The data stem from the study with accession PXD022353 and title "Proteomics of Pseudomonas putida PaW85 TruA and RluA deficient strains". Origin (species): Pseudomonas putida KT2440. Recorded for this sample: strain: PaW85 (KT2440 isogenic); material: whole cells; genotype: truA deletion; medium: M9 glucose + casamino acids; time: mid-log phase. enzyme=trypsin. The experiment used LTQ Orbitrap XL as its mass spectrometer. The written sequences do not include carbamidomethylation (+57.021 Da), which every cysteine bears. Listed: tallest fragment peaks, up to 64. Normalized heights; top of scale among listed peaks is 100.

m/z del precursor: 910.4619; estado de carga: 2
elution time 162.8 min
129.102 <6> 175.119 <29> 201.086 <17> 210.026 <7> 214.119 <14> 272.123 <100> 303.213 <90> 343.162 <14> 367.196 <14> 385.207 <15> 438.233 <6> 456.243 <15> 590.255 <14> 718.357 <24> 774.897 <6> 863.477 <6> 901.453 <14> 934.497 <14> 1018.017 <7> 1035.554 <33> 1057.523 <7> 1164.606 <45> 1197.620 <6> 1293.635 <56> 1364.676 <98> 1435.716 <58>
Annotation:
- 175.12: y1 +R
- 303.21: y2 +K
- 863.48: y7
- 934.50: y8 +A
- 1035.55: y9 +T
- 1164.61: y10 +E
- 1293.64: y11 +E
- 1364.68: y12 +A
- 1435.72: y13 +A
- 718.36: y13++
- 774.90: y14++ +L
- 201.09: b2 +EA
- 272.12: b3 +A
- 385.21: b4 +L
- 456.24: b5 +A
- 367.20: b4-H2O
- 438.23: b5-H2O
- 901.45: prec-H2O++
Proposed peptide: EAALAAEETANALFDKR
Estimated confidence: very high
Other contenders: none
Intensity explained: 89%; Cleavages seen: 11 of 16; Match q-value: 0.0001; Protein: ATP-binding protein Uup (uup, Q88L06); Protein positions: 243-259; Observed mass: 1818.909 Da; Residues whose order the peaks leave open: E1-A2, N11-D15